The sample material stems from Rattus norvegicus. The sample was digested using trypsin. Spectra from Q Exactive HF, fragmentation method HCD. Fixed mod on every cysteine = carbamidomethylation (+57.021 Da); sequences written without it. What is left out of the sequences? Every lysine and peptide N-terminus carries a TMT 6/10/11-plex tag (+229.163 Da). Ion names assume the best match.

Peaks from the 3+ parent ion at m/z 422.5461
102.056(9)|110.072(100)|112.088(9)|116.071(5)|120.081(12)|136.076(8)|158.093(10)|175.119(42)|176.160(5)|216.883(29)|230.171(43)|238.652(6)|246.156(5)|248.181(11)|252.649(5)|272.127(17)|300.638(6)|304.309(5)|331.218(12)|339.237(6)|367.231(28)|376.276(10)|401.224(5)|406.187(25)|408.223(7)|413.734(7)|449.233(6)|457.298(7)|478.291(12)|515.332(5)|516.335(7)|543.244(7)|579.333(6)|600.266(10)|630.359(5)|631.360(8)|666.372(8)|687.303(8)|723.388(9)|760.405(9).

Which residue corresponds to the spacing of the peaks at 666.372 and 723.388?
Delta = 57.016; match: glycine (G) (residue mass 57.021).

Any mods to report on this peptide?
Negative.

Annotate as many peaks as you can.
y(1)+ +R at 175.119, y(2)+ +A at 246.156, y(3)+ +C at 406.187, y(4)+ +H at 543.244, y(4)++ at 272.127, y(5)+ +G at 600.266, y(5)++ at 300.638, y(6)+ +S at 687.303, b(1)+ +T at 331.218, b(2)+ +F at 478.291, b(3)+ +T at 579.333, b(4)+ +S at 666.372, b(5)+ +G at 723.388, y(1)-NH3+ at 158.093, imm. H at 110.072, imm. R-NH3 at 112.088, imm. F at 120.081, whole tag at 230.171

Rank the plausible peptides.
1. TFTSGHCAR	0.99

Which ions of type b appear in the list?
b1, b2, b3, b4 and b5.

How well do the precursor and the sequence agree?
The calculated m/z equals 422.5468; accordingly, the error equals -1.6 ppm.